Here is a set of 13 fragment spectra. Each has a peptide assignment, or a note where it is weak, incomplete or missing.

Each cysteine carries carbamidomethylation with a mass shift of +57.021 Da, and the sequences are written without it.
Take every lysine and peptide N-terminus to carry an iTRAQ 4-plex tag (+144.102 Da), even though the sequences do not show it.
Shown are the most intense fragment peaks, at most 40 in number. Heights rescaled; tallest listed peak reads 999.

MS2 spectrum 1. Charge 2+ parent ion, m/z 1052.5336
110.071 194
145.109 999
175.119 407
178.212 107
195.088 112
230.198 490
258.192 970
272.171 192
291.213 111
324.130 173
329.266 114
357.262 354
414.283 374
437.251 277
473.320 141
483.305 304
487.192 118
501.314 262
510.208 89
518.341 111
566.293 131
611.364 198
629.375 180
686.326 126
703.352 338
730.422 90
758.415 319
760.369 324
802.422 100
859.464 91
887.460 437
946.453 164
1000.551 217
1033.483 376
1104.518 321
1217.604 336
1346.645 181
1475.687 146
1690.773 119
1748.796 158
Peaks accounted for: 175.119 y1 +R, 437.251 y3 +YV, 566.293 y4 +E, 703.352 y5 +H, 760.369 y6 +G, 946.453 y7 +W, 1033.483 y8 +S, 1104.518 y9 +A, 1217.604 y10 +L, 1346.645 y11 +E, 1475.687 y12 +E, 1690.773 y14 +SQ, 258.192 b1 +L, 357.262 b2 +V, 414.283 b3 +G, 501.314 b4 +S, 629.375 b5 +Q, 758.415 b6 +E, 887.460 b7 +E, 1000.551 b8 +L, 686.326 y5-NH3, 483.305 b4-H2O, 611.364 b5-H2O, 230.198 a1, 329.266 a2, 473.320 a4, 730.422 a6, 859.464 a7, 195.088 internal GH, 324.130 internal GHE, 487.192 internal GHEY, 510.208 internal WGHE, 110.071 imm. H, 145.109 tag ion
Putative IDs:
1) LVGSQEELASWGHEYVR (99%)
PTMs: only the fixed ones
Mass error: +0.9 ppm
Organism: Mus musculus
Measured neutral mass: 2103.053 Da

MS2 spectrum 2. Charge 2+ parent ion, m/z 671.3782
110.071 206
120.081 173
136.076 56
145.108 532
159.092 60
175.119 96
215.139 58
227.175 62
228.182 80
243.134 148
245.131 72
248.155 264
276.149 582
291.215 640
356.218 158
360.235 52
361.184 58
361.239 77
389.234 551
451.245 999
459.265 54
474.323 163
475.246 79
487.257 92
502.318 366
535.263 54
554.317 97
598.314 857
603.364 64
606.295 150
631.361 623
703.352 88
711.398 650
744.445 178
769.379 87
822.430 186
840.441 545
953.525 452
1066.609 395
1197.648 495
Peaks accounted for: 291.215 y1 +K, 451.245 y2 +C, 598.314 y3 +F, 711.398 y4 +L, 840.441 y5 +E, 953.525 y6 +L, 1066.609 y7 +L, 276.149 b1 +M, 389.234 b2 +L, 502.318 b3 +L, 631.361 b4 +E, 744.445 b5 +L, 822.430 y5-H2O, 248.155 a1, 361.239 a2, 474.323 a3, 603.364 a4, 215.139 internal LE-CO, 227.175 internal LL, 243.134 internal LE, 356.218 internal LLE, 120.081 imm. F, 145.108 tag ion
Putative IDs:
1) MLLELFCK (99%)
PTMs: only the fixed ones
Mass error: -1.6 ppm
Organism: Mus musculus
Measured neutral mass: 1340.742 Da

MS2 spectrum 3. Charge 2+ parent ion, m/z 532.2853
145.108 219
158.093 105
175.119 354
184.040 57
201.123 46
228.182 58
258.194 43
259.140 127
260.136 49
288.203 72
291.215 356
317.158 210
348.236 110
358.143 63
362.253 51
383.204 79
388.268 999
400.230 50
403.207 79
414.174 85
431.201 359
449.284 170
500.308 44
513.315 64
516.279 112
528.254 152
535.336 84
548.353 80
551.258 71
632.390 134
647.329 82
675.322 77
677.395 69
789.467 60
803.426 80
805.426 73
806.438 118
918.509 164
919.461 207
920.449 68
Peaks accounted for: 175.119 y1 +R, 400.230 y3 +PQ, 513.315 y4 +L, 805.426 y6 +YE, 551.258 b3 +NYE, 158.093 y1-NH3, 383.204 y3-NH3, 145.108 tag ion
Putative IDs:
1) NYELPQR (90%)
PTMs: only the fixed ones
Mass error: -1.8 ppm
Organism: Mus musculus
Measured neutral mass: 1062.556 Da

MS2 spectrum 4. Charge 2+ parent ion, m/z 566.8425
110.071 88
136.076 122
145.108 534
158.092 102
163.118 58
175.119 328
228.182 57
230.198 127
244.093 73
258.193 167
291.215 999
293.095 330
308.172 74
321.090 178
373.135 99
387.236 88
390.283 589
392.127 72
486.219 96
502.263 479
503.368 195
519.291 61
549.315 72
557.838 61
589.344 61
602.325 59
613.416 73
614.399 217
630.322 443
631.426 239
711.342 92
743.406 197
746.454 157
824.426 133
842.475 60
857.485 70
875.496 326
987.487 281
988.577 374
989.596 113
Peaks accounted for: 291.215 y1 +K, 390.283 y2 +V, 503.368 y3 +I, 631.426 y4 +Q, 746.454 y5 +D, 875.496 y6 +E, 258.193 b1 +I, 387.236 b2 +E, 502.263 b3 +D, 630.322 b4 +Q, 743.406 b5 +I, 842.475 b6 +V, 613.416 y4-H2O, 614.399 y4-NH3, 857.485 y6-H2O, 230.198 a1, 602.325 a4, 557.838 p-H2O++, 244.093 internal DQ, 373.135 internal EDQ, 486.219 internal EDQI, 145.108 tag ion
Putative IDs:
1) IEDQIVK (98%)
PTMs: only the fixed ones
Mass error: -3.4 ppm
Measured neutral mass: 1131.670 Da

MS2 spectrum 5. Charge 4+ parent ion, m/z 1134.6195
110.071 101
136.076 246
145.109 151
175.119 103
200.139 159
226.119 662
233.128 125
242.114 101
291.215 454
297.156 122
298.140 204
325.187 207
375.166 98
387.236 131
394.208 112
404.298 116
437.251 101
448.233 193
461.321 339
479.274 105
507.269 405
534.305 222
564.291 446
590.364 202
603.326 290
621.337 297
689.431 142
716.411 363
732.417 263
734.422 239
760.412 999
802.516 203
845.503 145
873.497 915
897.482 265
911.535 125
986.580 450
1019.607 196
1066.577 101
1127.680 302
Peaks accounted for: 291.215 y1 +K, 404.298 y2 +I, 461.321 y3 +G, 590.364 y4 +E, 689.431 y5 +V, 802.516 y6 +I, 1127.680 y9 +PID, 1019.607 y16++, 507.269 b3 +SFQ, 564.291 b4 +G, 760.412 b6 +PV, 873.497 b7 +L, 986.580 b8 +I, 479.274 a3, 732.417 a6, 845.503 a7, 298.140 internal PEA, 145.109 tag ion
Putative IDs:
1) SFQGPVLIGSAQGGVNIEDVAAENPEAIVKEPIDIVEGIK (90%)
PTMs: only the fixed ones
Mass error: -1.0 ppm
Organism: Mus musculus
Measured neutral mass: 4534.449 Da

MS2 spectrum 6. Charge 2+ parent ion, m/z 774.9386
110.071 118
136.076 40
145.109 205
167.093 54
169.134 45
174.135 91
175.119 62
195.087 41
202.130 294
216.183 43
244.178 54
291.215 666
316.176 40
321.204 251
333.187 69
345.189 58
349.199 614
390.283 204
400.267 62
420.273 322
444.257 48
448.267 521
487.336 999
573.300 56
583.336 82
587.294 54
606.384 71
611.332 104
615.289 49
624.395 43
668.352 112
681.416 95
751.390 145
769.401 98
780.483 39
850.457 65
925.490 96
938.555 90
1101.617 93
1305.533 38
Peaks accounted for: 291.215 y1 +K, 390.283 y2 +V, 487.336 y3 +P, 624.395 y4 +H, 681.416 y5 +G, 780.483 y6 +V, 938.555 y8 +GT, 1101.617 y9 +Y, 202.130 b1 +G, 349.199 b2 +F, 448.267 b3 +V, 611.332 b4 +Y, 668.352 b5 +G, 769.401 b6 +T, 925.490 b8 +VG, 606.384 y4-H2O, 751.390 b6-H2O, 850.457 b7-H2O, 174.135 a1, 321.204 a2, 420.273 a3, 583.336 a4, 167.093 internal GH-CO, 195.087 internal GH, 110.071 imm. H, 136.076 imm. Y, 145.109 tag ion
Putative IDs:
1) GFVYGTVGHPVK (99%)
PTMs: only the fixed ones
Mass error: -5.0 ppm
Organism: Mus musculus
Measured neutral mass: 1547.863 Da

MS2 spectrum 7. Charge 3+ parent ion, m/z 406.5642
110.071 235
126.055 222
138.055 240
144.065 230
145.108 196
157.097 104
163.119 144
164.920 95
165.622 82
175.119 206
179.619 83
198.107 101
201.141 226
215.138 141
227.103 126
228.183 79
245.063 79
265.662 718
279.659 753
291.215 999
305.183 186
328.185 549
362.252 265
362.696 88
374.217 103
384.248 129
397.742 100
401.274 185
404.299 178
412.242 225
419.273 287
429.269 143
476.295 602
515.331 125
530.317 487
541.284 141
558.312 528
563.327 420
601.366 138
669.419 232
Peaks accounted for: 291.215 y1 +K, 362.252 y2 +A, 419.273 y3 +G, 476.295 y4 +G, 563.327 y5 +S, 179.619 b2++ +RG, 429.269 b3 +A, 215.138 b3++, 558.312 b4 +E, 279.659 b4++, 328.185 b5++ +P, 412.242 b3-NH3, 541.284 b4-NH3, 362.696 b6-H2O++, 401.274 a3, 530.317 a4, 227.103 internal EP, 145.108 tag ion
Putative IDs:
1) RGAEPSGGAK (99%)
PTMs: only the fixed ones
Mass error: -4.9 ppm
Organism: Mus musculus
Measured neutral mass: 1216.671 Da

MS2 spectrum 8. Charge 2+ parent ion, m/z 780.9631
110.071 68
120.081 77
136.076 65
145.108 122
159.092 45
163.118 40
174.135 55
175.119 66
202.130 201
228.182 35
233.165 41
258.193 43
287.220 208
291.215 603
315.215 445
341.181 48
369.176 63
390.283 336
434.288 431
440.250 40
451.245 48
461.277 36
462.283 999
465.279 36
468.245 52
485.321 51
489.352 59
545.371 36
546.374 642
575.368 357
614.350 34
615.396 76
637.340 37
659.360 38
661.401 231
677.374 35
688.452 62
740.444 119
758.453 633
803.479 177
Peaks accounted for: 291.215 y1 +K, 451.245 y2 +C, 637.340 y4 +SV, 258.193 b1 +L, 485.321 b3 +IN, 145.108 tag ion
Putative IDs:
1) LININVLSVCK (50%)
2) QQLRSDIQKR picked at isotope +1 (5%)
3) another sequence or form (45%)
Measured neutral mass: 1559.912 Da

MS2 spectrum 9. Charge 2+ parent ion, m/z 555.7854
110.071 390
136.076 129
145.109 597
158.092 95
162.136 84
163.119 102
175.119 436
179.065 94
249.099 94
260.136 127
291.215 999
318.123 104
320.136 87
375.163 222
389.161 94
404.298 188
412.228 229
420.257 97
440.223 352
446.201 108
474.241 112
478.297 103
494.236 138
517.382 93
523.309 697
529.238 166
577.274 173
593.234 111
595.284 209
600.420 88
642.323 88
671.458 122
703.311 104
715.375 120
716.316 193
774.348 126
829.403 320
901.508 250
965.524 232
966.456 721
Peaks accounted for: 175.119 y1 +R, 716.316 y5, 829.403 y6 +L, 158.092 y1-NH3, 318.123 y2-NH3, 389.161 y3-NH3, 110.071 imm. H, 136.076 imm. Y, 145.109 tag ion
Putative IDs:
1) HLYFACR (95%)
PTMs: only the fixed ones
Mass error: +0.0 ppm
Organism: Mus musculus
Measured neutral mass: 1109.556 Da

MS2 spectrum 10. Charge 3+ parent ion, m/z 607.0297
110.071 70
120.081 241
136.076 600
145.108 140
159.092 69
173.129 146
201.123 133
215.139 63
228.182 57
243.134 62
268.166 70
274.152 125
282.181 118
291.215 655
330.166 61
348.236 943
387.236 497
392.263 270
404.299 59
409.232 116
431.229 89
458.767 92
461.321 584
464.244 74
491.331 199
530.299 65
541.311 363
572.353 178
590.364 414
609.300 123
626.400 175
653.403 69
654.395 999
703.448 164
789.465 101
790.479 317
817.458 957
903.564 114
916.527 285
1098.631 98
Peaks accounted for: 291.215 y1 +K, 348.236 y2 +G, 461.321 y3 +I, 590.364 y4 +E, 703.448 y5 +L, 790.479 y6 +S, 903.564 y7 +L, 274.152 b1 +E, 387.236 b2 +I, 541.311 b4 +PG, 654.395 b5 +I, 817.458 b6 +Y, 916.527 b7 +V, 572.353 y4-H2O, 1098.631 b9-H2O, 626.400 a5, 789.465 a6, 173.129 internal LS-CO, 201.123 internal LS, 215.139 internal LE-CO, 243.134 internal LE, 268.166 internal IPG, 330.166 internal SLE, 431.229 internal PGIY, 530.299 internal PGIYV, 136.076 imm. Y, 145.108 tag ion
Putative IDs:
1) EIPGIYVLSLEIGK (99%)
PTMs: only the fixed ones
Mass error: -4.0 ppm
Organism: Mus musculus
Measured neutral mass: 1818.067 Da

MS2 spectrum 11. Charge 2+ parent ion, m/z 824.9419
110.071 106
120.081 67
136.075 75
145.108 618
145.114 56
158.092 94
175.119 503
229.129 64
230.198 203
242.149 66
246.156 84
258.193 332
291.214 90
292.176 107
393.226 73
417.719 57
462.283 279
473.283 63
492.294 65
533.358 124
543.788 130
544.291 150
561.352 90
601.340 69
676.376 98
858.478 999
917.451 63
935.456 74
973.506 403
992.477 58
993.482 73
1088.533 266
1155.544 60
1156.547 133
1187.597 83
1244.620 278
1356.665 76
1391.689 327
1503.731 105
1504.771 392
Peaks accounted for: 175.119 y1 +R, 246.156 y2 +A, 473.283 y4 +QV, 601.340 y5 +Q, 858.478 y8 +GSL, 973.506 y9 +D, 1088.533 y10 +D, 1187.597 y11 +V, 1244.620 y12 +G, 1391.689 y13 +F, 258.193 b1 +L, 462.283 b3 +FG, 561.352 b4 +V, 676.376 b5 +D, 935.456 b8 +DGS, 158.092 y1-NH3, 229.129 y2-NH3, 917.451 b8-H2O, 230.198 a1, 533.358 a4, 242.149 internal LQ, 120.081 imm. F, 145.108 tag ion
Putative IDs:
1) LFGVDDGSLQQVAR (99%)
PTMs: only the fixed ones
Mass error: -0.6 ppm
Organism: Mus musculus
Measured neutral mass: 1647.869 Da

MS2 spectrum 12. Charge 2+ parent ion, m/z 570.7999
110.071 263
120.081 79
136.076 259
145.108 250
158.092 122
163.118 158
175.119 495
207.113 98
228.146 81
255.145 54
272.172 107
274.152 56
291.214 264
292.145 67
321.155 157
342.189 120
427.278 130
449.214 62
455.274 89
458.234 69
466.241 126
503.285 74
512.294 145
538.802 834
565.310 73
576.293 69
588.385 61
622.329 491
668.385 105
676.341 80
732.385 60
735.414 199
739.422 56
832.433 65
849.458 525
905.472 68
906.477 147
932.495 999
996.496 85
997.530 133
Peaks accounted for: 175.119 y1 +R, 466.241 y4 +GAY, 565.310 y5 +V, 622.329 y6 +G, 735.414 y7 +L, 849.458 y8 +N, 292.145 b1 +M[Oxidation], 576.293 b4 +NLG, 732.385 b6 +VG, 158.092 y1-NH3, 321.155 y2-NH3, 449.214 y4-NH3, 832.433 y8-NH3, 342.189 b2-CH4SO, 455.274 b3-CH4SO, 512.294 b4-CH4SO, 668.385 b6-CH4SO, 739.422 b7-CH4SO, 538.802 p-CH4SO++, 136.076 imm. Y, 145.108 tag ion
Putative IDs:
1) M[Oxidation]NLGVGAYR (99%)
PTMs: oxidation on M1
Mass error: -2.3 ppm
Organism: Mus musculus
Measured neutral mass: 1139.585 Da

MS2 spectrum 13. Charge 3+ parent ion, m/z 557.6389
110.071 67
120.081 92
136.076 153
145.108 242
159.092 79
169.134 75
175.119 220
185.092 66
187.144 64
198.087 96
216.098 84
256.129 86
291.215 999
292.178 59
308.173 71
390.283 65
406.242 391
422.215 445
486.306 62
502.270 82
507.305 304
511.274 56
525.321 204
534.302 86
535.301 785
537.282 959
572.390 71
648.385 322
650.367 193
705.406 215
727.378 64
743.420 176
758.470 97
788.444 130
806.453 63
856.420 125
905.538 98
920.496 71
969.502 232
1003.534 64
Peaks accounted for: 291.215 y1 +K, 406.242 y2 +D, 537.282 y3 +M, 650.367 y4 +I, 308.173 b1 +Y, 422.215 b2 +N, 535.301 b3 +I, 648.385 b4 +L, 705.406 b5 +G, 806.453 b6 +T, 920.496 b7 +N, 788.444 b6-H2O, 1003.534 b8-H2O, 507.305 a3, 198.087 internal TN-H2O, 216.098 internal TN, 136.076 imm. Y, 145.108 tag ion
Putative IDs:
1) YNILGTNTIMDK (99%)
PTMs: only the fixed ones
Mass error: -0.2 ppm
Organism: Mus musculus
Measured neutral mass: 1669.895 Da

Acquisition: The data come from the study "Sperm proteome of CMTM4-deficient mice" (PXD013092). Source organism: Mus musculus. Proteins were digested with trypsin. The instrument in this experiment was Q Exactive.